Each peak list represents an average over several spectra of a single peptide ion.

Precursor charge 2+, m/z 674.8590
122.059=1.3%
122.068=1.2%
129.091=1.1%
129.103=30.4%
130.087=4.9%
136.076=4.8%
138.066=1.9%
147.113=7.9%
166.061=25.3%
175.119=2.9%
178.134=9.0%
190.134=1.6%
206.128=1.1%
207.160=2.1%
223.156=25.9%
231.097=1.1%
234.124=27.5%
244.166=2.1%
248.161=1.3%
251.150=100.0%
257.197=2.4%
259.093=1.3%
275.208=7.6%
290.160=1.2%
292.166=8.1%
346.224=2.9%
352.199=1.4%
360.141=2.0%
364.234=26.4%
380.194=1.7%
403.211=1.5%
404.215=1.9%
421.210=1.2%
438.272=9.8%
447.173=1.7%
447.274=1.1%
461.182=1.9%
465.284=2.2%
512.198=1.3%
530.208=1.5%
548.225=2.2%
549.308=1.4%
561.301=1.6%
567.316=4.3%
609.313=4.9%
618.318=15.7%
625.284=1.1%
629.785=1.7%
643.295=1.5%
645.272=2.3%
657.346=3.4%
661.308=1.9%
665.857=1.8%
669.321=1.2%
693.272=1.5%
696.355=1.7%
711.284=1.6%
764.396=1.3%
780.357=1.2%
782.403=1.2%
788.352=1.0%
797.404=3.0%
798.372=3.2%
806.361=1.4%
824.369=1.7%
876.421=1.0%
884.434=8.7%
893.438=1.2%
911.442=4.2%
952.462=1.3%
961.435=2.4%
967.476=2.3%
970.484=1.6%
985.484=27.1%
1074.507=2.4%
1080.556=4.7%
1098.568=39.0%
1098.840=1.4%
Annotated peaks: y1 (147.113); y2 (275.208); y3 (438.272); y4 (567.316); y5 (696.355); y6 (797.404); y7 (884.434); y8 (985.484); y9 (1098.568); y10++ (618.318); b2 (251.150); b3 (364.234); b4 (465.284); b7 (782.403); b8 (911.442); b9 (1074.507); y1-H2O (129.103); y1-NH3 (130.087); y2-H2O (257.197); y4-H2O (549.308); y8-H2O (967.476); y9-H2O (1080.556); y10-H2O++ (609.313); b3-H2O (346.224); b4-H2O (447.274); b7-H2O (764.396); b8-H2O (893.438); a2 (223.156); p-H2O++ (665.857); internal TE (231.097); internal EE (259.093); internal YK (292.166); internal HLT (352.199); internal TEE (360.141); internal EYK (421.210); internal STEE (447.173); imm Y (136.076)
First choice: LHLTSTEEYKK (prob. 99%)
Theoretical neutral mass: 1347.7034 Da
Cleavages seen: 10 of 10
Order not shown by the fragments: none

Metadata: Source species: Escherichia coli. MS/MS fragmentation: HCD.